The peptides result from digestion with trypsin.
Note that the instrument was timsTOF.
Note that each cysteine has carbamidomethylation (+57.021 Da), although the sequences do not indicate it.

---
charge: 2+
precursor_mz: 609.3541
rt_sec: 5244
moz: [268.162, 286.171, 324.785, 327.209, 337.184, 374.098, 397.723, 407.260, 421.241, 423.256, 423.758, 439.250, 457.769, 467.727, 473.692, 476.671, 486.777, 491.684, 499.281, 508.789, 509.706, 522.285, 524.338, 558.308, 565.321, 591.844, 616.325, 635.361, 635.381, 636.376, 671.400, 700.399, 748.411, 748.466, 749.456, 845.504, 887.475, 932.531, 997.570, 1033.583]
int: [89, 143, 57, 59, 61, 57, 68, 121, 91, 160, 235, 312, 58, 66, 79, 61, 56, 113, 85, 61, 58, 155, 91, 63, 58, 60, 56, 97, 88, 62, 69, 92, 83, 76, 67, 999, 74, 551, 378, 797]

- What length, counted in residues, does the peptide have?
  Peptide length = 11 residues.

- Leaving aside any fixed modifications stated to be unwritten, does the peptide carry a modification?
  No reportable modification.

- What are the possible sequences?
  ALTSPLIDLFK [0.99]

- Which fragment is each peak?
  y3 at 407.260, y4 at 522.285, y5 at 635.381, y6 at 748.466, y7 at 845.504, y7++ at 423.256, y8 at 932.531, y9 at 1033.583, b3 at 286.171, y8-H2O++ at 457.769, y9-NH3++ at 508.789, y10-NH3++ at 565.321, b3-H2O at 268.162, PLID internal at 439.250

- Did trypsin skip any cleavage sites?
  The peptide contains none.

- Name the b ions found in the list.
  b3.

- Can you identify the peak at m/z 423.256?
  The peak at m/z 423.256 comes from y7++, that is, the last 7 residues (PLIDLFK), charge 2+.

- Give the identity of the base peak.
  m/z 845.504 corresponds to y7, i.e. the last 7 residues (PLIDLFK), charge 1+.